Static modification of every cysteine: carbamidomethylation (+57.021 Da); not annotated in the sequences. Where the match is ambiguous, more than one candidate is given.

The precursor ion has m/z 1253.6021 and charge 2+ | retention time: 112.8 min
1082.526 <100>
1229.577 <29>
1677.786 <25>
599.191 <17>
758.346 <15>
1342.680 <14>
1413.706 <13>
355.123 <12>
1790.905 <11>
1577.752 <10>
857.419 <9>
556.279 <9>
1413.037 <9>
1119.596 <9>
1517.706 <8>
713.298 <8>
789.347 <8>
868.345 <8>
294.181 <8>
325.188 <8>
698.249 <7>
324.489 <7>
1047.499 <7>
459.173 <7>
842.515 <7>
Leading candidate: EQDEDVLTYALFPQVAMDFFK
Estimated confidence: probable
Mods: none
Error: +4.9 ppm
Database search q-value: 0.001
Neutral mass: 2505.190 Da
Residues the ladder does not order: E1-V6, L7-Y9, P13-Q14, A16-M17, D18-F19, F20-K21
Peak labels: 294.181 y2, 325.188 int(PQV), 355.123 b3-H2O, 459.173 int(DEDV), 556.279 y4, 599.191 b5-H2O, 698.249 b6-H2O, 758.346 y6, 857.419 y7, 1082.526 y9, 1229.577 y10, 1342.680 y11, 1413.706 y12, 1790.905 y15

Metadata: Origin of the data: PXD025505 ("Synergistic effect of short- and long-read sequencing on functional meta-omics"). Recorded for this sample: organism: human gut metagenome; material: feces; clinical group: healthy; extract: protein fraction from sequential DNA/RNA/protein extraction, in-gel tryptic digest. Proteins were cut into peptides with trypsin. For these measurements the instrument was Q Exactive HF.